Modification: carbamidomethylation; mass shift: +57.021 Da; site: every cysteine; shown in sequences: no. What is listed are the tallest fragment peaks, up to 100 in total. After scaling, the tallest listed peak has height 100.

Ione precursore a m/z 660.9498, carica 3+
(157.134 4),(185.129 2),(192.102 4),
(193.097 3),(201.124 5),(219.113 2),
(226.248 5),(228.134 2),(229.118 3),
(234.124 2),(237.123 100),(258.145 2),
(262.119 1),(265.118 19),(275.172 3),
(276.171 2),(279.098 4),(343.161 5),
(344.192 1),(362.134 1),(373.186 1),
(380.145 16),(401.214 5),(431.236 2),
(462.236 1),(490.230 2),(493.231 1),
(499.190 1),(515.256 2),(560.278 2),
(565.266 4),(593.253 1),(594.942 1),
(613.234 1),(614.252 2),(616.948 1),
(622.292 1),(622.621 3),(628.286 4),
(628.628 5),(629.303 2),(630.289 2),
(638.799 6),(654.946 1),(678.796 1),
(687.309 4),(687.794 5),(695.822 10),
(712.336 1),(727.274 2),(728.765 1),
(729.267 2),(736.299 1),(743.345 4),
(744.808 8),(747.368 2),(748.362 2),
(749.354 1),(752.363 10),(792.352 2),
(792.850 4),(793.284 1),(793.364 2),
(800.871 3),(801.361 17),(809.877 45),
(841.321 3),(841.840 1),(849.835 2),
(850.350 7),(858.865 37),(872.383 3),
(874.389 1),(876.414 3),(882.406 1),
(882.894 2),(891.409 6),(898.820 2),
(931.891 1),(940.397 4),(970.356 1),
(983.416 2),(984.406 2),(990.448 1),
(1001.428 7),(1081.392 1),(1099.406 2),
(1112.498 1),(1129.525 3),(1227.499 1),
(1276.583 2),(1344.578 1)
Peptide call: TYDLNFKEENNNGS[Phospho]QK (0.99)
Formula: C80H122N23O34P; Share of listed intensity explained: 82%
Identified fragments: 201.124 is internal-DL-CO | 228.134 is internal-LN | 229.118 is internal-DL | 234.124 is internal-NF-CO | 237.123 is a2 | 258.145 is y2-NH3 | 262.119 is internal-NF | 265.118 is b2 | 275.172 is y2 | 276.171 is internal-FK | 279.098 is internal-YD | 343.161 is internal-DLN | 344.192 is y3-H3PO4 | 362.134 is b3-H2O | 380.145 is b3 | 401.214 is y4-H3PO4 | 490.230 is internal-DLNF | 493.231 is b4 | 499.190 is y4 | 515.256 is y5-H3PO4 | 565.266 is y10-H3PO4^2 | 613.234 is y5 | 614.252 is y10^2 | 628.286 is parent-H3PO4^3 | 629.303 is y6-H3PO4 | 638.799 is y11-H3PO4^2 | 654.946 is parent-H2O^3 | 687.794 is y11^2 | 695.822 is y12-H3PO4^2 | 727.274 is y6 | 736.299 is y12-NH3^2 | 743.345 is y7-H3PO4 | 744.808 is y12^2 | 752.363 is y13-H3PO4^2 | 792.352 is y13-H2O^2 | 801.361 is y13^2 | 809.877 is y14-H3PO4^2 | 841.321 is y7 | 850.350 is y14-NH3^2 | 858.865 is y14^2 | 872.383 is y8-H3PO4 | 891.409 is y15-H3PO4^2 | 931.891 is y15-NH3^2 | 940.397 is y15^2 | 970.356 is y8 | 1001.428 is y9-H3PO4 | 1081.392 is y9-H2O | 1099.406 is y9 | 1129.525 is y10-H3PO4 | 1227.499 is y10 | 1276.583 is y11-H3PO4

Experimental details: This one is from Arabidopsis thaliana. The sample: strain: Col-0; genotype: wild type; material: shoot; treatment: abscisic acid (ABA); dose: 50 µM; time: 90 min; extract: phosphopeptide enrichment (HAMMOC). Digestion: trypsin. Tandem mass spectra were obtained on Q Exactive by means of HCD fragmentation.